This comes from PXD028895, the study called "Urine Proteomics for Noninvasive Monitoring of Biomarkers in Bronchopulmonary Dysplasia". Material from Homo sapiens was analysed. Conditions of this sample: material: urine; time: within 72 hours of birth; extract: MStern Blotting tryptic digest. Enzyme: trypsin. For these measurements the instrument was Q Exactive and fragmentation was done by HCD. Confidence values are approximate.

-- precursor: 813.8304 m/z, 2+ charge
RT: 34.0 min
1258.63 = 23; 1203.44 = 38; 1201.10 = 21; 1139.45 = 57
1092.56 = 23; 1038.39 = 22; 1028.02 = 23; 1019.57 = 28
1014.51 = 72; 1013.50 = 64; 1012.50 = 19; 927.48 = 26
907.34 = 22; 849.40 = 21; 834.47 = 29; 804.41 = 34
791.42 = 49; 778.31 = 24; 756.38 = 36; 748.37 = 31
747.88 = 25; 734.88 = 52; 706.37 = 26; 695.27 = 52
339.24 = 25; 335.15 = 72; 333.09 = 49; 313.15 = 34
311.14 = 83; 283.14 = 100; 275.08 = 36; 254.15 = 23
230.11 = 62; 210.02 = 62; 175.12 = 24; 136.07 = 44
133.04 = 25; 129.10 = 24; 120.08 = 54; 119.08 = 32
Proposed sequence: YFLTM(+15.99)EMGSTDC(+57.02)R
Conf.: 60%
Not ruled out: YFLTMEM(+15.99)GSTDC(+57.02)R - 25%
The peaks do not settle the modification site.
From protein: Cystatin-M (CST6, Q15828)
Residues: 87-99
Species: Homo sapiens
Peak identities (first sequence): 120.08 immonium F, 133.04 immonium C(cam), 136.07 immonium Y, 175.12 y1, 283.14 a2, 311.14 b2, 335.15 y2, 695.27 y6, 1038.39 y9-CH4SO, 1203.44 y10